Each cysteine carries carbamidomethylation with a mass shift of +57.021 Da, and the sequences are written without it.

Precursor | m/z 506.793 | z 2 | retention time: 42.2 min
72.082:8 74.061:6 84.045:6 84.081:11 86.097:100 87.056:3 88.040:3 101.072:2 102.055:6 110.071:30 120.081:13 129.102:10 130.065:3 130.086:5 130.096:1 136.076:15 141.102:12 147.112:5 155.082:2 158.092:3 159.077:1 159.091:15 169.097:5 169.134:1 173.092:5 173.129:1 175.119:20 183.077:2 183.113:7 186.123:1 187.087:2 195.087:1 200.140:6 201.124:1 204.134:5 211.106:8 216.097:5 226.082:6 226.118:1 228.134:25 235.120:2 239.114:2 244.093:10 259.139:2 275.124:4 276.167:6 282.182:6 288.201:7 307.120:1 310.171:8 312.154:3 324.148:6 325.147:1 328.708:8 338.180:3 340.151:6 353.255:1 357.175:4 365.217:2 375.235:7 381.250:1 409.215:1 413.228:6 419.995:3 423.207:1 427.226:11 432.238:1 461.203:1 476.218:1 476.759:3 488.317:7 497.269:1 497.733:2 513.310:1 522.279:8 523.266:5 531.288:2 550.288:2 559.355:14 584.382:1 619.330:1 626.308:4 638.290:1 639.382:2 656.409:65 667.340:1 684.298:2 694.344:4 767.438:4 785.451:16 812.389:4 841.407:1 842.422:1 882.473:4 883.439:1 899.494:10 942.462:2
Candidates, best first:
1. INEPALVTR | 0.99
Formula: C44H77N13O14; Matched intensity: 62%; Protein's organism: Dreissena polymorpha; Precursor neutral mass: 1011.571 Da
Annotated peaks: y1 +R at 175.119, y2 +T at 276.167, y3 +V at 375.235, y4 +L at 488.317, y5 +A at 559.355, y6 +P at 656.409, y6²⁺ at 328.708, y7 +E at 785.451, y8 +N at 899.494, b2 +IN at 228.134, b3 +E at 357.175, y1-NH3 at 158.092, y2-NH3 at 259.139, y6-NH3 at 639.382, y7-H2O at 767.438, y8-NH3 at 882.473, b2-NH3 at 211.106, b3-NH3 at 340.151, a2 at 200.140, int PA-CO at 141.102, int PA at 169.097, int VT-CO at 173.129, int VT-H2O at 183.113, int VT at 201.124, int NE-CO at 216.097, int NE-H2O at 226.082, int NE at 244.093, int PAL at 282.182, int PALV at 381.250, Imm-V at 72.082, Imm-T at 74.061, Imm-E-H2O at 84.045, Imm-L/I at 86.097, Imm-N at 87.056, Imm-E at 102.055

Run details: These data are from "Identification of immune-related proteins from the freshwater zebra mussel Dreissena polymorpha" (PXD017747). Organism of origin: Dreissena polymorpha. Cleaved with trypsin. Spectra from Q Exactive HF.